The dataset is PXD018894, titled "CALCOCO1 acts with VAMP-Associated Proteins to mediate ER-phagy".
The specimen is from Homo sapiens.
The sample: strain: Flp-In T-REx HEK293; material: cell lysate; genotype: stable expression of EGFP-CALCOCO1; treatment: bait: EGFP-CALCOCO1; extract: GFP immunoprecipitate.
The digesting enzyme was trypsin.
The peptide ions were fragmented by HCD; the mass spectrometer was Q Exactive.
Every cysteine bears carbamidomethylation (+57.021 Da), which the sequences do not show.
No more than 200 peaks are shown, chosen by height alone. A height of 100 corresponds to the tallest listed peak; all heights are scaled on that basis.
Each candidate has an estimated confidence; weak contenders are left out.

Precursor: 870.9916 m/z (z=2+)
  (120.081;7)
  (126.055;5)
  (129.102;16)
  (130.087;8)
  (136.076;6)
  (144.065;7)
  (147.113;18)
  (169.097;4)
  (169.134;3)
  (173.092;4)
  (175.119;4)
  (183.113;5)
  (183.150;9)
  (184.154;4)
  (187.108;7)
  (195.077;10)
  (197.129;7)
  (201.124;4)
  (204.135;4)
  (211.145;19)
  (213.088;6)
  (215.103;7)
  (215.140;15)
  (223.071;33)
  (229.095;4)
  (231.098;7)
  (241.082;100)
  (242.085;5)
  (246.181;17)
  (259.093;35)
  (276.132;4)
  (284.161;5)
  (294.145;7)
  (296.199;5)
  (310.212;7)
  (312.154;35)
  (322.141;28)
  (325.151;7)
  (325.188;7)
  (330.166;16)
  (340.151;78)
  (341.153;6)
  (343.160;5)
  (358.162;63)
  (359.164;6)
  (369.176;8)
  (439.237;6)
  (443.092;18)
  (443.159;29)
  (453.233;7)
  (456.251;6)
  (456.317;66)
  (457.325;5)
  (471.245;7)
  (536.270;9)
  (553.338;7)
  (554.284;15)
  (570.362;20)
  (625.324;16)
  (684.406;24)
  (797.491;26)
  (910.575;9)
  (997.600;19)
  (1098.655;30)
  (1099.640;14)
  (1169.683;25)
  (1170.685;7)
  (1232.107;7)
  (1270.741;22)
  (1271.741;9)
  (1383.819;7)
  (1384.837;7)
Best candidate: [Acetyl]-ESVLTATSILNNPIVK
Match confidence: 0.85
Alternatives: other [0.15]
Modified residues: acetylation on the N-terminus
Chemical formula: C77H133N19O26
Precursor error: +1.0 ppm
Share of listed intensity explained: 73%
Protein's organism: Homo sapiens
Assignments:
* 129.102 = y1-H2O
* 130.087 = y1-NH3
* 144.065 = a1
* 147.113 = y1
* 169.097 = internal SV-H2O
* 173.092 = internal TA
* 183.113 = internal SI-H2O
* 183.150 = internal PI-CO
* 187.108 = internal SV
* 197.129 = internal LT-H2O
* 201.124 = internal SI
* 211.145 = internal PI
* 215.140 = internal LT
* 229.095 = internal NN
* 231.098 = a2
* 241.082 = b2-H2O
* 242.085 = b2-H2O+i
* 246.181 = y2
* 259.093 = b2
* 310.212 = internal PIV
* 325.188 = internal NPI
* 330.166 = a3
* 340.151 = b3-H2O
* 341.153 = b3-H2O+i
* 358.162 = b3
* 359.164 = b3+i
* 453.233 = b4-H2O
* 456.317 = y4
* 471.245 = b4
* 553.338 = y5-NH3
* 554.284 = b5-H2O
* 570.362 = y5
* 625.324 = b6-H2O
* 684.406 = y6
* 797.491 = y7
* 910.575 = y8
* 997.600 = y9
* 1098.655 = y10
* 1169.683 = y11
* 1170.685 = y11+i
* 1270.741 = y12
* 1271.741 = y12+i
* 1383.819 = y13